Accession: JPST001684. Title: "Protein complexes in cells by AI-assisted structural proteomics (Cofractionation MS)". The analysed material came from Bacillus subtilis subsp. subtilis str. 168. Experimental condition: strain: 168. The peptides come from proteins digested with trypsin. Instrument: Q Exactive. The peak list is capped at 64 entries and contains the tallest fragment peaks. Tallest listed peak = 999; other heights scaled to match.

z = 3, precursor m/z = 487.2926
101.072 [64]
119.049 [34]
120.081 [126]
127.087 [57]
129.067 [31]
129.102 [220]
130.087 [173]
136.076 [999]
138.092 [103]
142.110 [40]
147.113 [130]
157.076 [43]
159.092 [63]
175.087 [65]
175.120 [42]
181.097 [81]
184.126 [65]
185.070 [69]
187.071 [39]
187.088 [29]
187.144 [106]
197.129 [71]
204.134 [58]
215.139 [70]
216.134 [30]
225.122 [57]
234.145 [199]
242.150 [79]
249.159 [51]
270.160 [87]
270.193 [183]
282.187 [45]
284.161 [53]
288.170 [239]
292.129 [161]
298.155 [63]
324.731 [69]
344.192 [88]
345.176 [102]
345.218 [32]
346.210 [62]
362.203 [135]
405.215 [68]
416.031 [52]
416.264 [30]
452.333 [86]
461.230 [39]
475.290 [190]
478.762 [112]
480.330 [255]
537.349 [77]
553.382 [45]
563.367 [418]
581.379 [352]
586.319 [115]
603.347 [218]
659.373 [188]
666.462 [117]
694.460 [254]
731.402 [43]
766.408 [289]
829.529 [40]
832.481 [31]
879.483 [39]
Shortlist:
- RLPLTLYQIQSK 99%
Molecular formula: C67H114N18O18
From protein: Proline--tRNA ligase (proS, O31755)
Protein's organism: Bacillus subtilis
Measured neutral mass: 1458.856 Da
Order taken from the database: R1-L2
Peak assignments: imm Q 101.07; b2-NH3++ 127.09; y1-H2O 129.10; y1-NH3 130.09; imm Y 136.08; y1 147.11; b3-H2O++ 175.12; b3++ 184.13; internal LT-CO 187.14; internal LT-H2O 197.13; internal LT 215.14; y2-H2O 216.13; y2 234.15; internal QI 242.15; b2 270.19; b5-H2O++ 282.19; internal YQ 292.13; y3-H2O 344.19; y3-NH3 345.18; y3 362.20; internal LYQ 405.22; a4 452.33; y4 475.29; b4 480.33; a5 553.38; b5-H2O 563.37; b5 581.38; y5-NH3 586.32; y5 603.35; a6 666.46; b6 694.46; y6 766.41; y7 879.48